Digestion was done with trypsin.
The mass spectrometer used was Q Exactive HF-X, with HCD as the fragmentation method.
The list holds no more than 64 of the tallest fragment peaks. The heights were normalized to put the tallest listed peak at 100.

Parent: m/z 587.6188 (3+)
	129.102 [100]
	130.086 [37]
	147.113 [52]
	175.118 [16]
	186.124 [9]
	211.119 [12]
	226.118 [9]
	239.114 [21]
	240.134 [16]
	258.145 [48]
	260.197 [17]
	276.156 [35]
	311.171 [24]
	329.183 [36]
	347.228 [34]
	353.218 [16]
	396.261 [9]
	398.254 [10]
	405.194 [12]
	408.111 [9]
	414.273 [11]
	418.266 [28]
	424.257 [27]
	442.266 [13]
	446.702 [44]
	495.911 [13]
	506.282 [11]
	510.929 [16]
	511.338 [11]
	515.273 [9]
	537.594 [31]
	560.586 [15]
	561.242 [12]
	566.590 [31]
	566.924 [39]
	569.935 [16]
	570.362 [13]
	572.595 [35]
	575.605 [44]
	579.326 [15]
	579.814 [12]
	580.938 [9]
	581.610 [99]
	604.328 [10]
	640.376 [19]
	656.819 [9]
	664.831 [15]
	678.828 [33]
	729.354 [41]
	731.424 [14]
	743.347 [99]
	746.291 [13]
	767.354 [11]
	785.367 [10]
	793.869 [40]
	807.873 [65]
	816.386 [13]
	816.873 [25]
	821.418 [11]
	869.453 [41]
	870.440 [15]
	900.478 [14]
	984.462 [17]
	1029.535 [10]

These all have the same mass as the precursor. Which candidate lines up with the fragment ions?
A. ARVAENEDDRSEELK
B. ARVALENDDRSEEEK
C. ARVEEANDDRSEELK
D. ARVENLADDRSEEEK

ARVALENDDRSEEEK, option B. b and y ions that find a matching peak: 5 for A, 14 for B, 4 for C and 10 for D.

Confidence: confident
Fragment ions:
147.113 y1
276.156 y2
405.194 y3
446.702 y7 2+
561.242 y9 2+
767.354 y13 2+
398.254 b4
511.338 b5
640.376 b6
869.453 b8
984.462 b9
678.828 b12 2+
743.347 b13 2+
807.873 b14 2+
129.102 y1-H2O
130.086 y1-NH3
258.145 y2-H2O
211.119 b2-NH3
581.610 p-H2O 3+